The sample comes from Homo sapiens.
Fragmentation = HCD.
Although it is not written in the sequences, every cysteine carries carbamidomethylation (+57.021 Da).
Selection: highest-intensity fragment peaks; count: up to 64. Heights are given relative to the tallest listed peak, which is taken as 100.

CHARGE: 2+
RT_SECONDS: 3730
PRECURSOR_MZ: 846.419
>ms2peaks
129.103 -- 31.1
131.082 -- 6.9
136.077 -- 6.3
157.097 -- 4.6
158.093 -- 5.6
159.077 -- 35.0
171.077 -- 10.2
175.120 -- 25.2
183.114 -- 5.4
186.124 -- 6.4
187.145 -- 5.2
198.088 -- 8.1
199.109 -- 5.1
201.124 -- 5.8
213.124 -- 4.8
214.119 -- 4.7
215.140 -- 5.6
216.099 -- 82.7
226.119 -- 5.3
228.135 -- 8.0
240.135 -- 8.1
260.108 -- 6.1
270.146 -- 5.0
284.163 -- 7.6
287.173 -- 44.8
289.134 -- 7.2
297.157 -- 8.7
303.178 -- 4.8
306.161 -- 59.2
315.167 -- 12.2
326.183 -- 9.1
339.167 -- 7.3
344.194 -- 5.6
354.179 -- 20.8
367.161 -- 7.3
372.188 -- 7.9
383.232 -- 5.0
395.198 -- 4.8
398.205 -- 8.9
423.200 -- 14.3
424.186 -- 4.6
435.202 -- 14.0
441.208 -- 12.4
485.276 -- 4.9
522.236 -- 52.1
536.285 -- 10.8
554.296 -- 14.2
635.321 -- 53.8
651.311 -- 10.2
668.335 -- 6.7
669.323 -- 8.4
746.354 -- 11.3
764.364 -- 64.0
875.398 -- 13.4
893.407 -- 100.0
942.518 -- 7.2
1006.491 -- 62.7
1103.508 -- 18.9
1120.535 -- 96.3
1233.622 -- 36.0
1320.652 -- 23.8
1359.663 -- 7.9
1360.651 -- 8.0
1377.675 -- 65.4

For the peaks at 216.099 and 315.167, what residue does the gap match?
The observed gap, 99.068, agrees with the residue mass of valine (V), 99.068.

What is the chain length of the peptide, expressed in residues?
Residues: 16.

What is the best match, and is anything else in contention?
1) TGGVGSLNLEELSEMR | firm, 99%

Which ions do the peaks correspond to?
175.120 (y1 +R) | 306.161 (y2 +M) | 435.202 (y3 +E) | 522.236 (y4 +S) | 635.321 (y5 +L) | 764.364 (y6 +E) | 893.407 (y7 +E) | 1006.491 (y8 +L) | 1120.535 (y9 +N) | 1233.622 (y10 +L) | 1320.652 (y11 +S) | 1377.675 (y12 +G) | 159.077 (b2 +TG) | 216.099 (b3 +G) | 315.167 (b4 +V) | 372.188 (b5 +G) | 158.093 (y1-NH3) | 289.134 (y2-NH3) | 746.354 (y6-H2O) | 875.398 (y7-H2O) | 1103.508 (y9-NH3) | 1359.663 (y12-H2O) | 1360.651 (y12-NH3) | 198.088 (b3-H2O) | 297.157 (b4-H2O) | 354.179 (b5-H2O) | 441.208 (b6-H2O) | 554.296 (b7-H2O) | 668.335 (b8-H2O) | 669.323 (b8-NH3) | 131.082 (a2) | 287.173 (a4) | 344.194 (a5) | 129.103 (internal GV-CO) | 157.097 (internal GV) | 183.114 (internal SL-H2O) | 201.124 (internal SL) | 214.119 (internal GGV) | 228.135 (internal LN)

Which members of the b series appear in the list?
b2, b3, b4 and b5.

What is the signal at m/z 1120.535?
Peak m/z 1120.535 -> y9: the last 9 residues (NLEELSEMR), charge 1+.

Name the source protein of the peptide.
Protein OS-9 (OS9, Q13438), residues 25 to 40.